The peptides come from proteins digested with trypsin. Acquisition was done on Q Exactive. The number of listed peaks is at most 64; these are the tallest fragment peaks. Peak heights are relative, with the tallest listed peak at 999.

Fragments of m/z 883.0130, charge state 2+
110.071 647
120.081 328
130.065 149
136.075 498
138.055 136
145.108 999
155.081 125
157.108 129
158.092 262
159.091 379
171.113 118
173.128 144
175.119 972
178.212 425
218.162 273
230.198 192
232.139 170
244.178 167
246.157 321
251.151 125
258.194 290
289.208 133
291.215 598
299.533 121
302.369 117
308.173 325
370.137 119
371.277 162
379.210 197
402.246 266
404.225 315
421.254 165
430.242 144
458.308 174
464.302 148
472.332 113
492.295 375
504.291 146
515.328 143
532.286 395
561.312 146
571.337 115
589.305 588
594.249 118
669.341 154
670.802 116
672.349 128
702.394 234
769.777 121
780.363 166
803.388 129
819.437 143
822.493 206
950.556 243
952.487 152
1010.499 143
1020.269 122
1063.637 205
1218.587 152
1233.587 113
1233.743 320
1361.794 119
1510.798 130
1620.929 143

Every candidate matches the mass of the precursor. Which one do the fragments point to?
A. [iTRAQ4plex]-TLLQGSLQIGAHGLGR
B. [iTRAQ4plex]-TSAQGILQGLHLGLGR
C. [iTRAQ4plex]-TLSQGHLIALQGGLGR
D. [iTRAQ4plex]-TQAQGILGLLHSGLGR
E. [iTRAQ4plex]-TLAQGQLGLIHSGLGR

Best fit: B

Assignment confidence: almost certain, 99%
Marked peaks: 110.071: H immonium; 145.108: tag ion; 157.108: y1-H2O; 158.092: y1-NH3; 175.119: y1; 218.162: a1; 232.139: y2; 246.157: b1; 308.173: internal GLH; 402.246: y4; 404.225: b3; 421.254: internal GLHL; 504.291: a4; 515.328: y5; 532.286: b4; 561.312: a5; 589.305: b5; 702.394: b6; 822.493: y8; 950.556: y9; 1063.637: y10; 1233.743: y12; 1361.794: y13